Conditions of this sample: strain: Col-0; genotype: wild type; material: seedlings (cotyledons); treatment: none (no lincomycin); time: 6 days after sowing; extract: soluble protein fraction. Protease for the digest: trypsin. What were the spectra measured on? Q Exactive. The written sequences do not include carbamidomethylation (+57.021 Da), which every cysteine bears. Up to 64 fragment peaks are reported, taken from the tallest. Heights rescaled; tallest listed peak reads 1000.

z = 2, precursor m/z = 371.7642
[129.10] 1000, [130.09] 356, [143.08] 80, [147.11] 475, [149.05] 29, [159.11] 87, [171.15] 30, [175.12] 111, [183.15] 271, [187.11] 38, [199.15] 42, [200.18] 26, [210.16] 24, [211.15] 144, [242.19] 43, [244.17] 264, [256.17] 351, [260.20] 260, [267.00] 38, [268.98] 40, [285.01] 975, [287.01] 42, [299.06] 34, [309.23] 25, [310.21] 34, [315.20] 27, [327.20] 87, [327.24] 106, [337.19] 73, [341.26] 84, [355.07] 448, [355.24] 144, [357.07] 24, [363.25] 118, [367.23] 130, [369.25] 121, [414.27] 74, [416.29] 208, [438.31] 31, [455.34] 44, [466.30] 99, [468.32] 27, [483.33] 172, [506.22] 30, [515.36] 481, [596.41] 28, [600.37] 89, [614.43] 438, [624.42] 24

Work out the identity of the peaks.
129.10 -> y1-H2O, 130.09 -> y1-NH3, 147.11 -> y1, 200.18 -> a2, 210.16 -> b2-H2O, 211.15 -> b2-NH3, 242.19 -> y2-H2O, 256.17 -> internal VVG, 260.20 -> y2, 309.23 -> b3-H2O, 310.21 -> b3-NH3, 327.24 -> b3, 341.26 -> y3-H2O, 355.24 -> internal VVGV, 363.25 -> precursor-NH3++, 367.23 -> b4-NH3, 369.25 -> internal VGVI, 416.29 -> y4, 455.34 -> a5, 466.30 -> b5-NH3, 483.33 -> b5, 515.36 -> y5, 596.41 -> b6, 614.43 -> y6

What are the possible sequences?
  KVVGVIK (99%)

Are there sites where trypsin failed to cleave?
Cleavage was missed after K1, for a total of 1.

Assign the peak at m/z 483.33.
Ion: b5. m/z: 483.33. Corresponds to the first 5 residues (KVVGV), charge 1+.

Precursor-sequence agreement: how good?
By calculation the m/z is 371.7629, which means an error of +3.5 ppm.